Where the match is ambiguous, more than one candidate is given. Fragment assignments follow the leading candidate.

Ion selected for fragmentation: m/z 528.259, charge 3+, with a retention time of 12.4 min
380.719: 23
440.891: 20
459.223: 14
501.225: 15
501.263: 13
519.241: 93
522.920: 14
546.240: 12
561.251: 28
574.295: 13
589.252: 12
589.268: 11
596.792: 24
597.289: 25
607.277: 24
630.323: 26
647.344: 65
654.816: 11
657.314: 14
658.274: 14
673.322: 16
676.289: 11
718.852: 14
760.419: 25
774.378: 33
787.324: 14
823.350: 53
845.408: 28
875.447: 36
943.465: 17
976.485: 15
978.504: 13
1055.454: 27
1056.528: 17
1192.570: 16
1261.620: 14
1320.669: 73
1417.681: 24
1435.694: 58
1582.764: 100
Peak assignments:
519.241,y4
647.344,y5 +K
760.419,y6 +L
380.719,y6++
875.447,y7 +D
976.485,y8 +T
1192.570,y10 +SE
596.792,y10++
1320.669,y11 +K
440.891,y11+++
1435.694,y12 +D
607.277,b5
823.350,b7 +TD
501.225,y4-H2O
1417.681,y12-H2O
589.268,b5-H2O
1582.764,p
597.289,y10++ iso1
Proposed sequence: FDKSETDLKDEQK
Confidence in the match: very high
Molecular formula: C67H107N17O27
Theoretical neutral mass: 1581.7522 Da
Bonds covered: 8 of 12
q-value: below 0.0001

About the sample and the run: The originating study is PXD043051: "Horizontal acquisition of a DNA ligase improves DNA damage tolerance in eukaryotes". In terms of species, the sample is from Adineta vaga. Sample details: material: whole animal soluble protein extract. Protease: trypsin. Which instrument? timsTOF Pro.